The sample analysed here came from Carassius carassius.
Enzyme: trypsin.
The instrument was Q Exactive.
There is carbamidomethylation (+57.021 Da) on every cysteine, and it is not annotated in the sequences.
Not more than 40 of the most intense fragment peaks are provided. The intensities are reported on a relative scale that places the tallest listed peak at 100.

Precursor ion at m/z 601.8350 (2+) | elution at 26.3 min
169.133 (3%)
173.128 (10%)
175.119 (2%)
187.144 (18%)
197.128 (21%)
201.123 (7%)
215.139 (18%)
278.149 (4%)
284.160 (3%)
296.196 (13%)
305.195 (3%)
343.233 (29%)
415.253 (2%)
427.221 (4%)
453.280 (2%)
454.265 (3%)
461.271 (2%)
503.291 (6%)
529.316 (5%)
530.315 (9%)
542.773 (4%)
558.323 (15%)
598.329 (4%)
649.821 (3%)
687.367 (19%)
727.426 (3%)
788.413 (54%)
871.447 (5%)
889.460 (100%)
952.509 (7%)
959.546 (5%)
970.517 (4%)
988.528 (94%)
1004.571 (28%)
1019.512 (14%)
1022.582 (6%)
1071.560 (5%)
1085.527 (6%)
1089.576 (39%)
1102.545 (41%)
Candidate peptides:
- ITVTTESQPVK, probability 0.99
Mods: none; Precursor neutral mass: 1201.655 Da; Order taken from the database: S7-Q8, P9-K11
Marked peaks: 343.233 y(3) | 558.323 y(5) | 687.367 y(6) | 788.413 y(7) | 889.460 y(8) | 988.528 y(9) | 1089.576 y(10) | 215.139 b(2) | 415.253 b(4) | 453.280 y(4)-18 | 454.265 y(4)-17 | 871.447 y(8)-18 | 970.517 y(9)-18 | 1071.560 y(10)-18 | 197.128 b(2)-18 | 296.196 b(3)-18 | 187.144 a(2) | 173.128 TV-28 internal | 201.123 TV internal